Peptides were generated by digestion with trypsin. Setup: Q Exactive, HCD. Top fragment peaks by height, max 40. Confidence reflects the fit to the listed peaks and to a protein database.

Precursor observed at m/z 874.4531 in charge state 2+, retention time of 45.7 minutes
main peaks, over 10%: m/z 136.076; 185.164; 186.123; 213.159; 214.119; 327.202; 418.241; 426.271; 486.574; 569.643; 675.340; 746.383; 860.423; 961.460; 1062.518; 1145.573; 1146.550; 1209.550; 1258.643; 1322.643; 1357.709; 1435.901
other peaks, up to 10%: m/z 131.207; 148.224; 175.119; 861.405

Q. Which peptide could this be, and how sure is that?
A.
1. NVIVIM(ox)TTNAGAETAAR, probability 0.99

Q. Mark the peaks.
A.
175.12,y1
418.24,y4
675.34,y7
746.38,y8
860.42,y9
961.46,y10
1062.52,y11
1209.55,y12
1322.64,y13
214.12,b2
327.20,b3
426.27,b4
1258.64,y13-CH4SO
1357.71,y14-CH4SO
186.12,a2
185.16,int VI-CO
213.16,int VI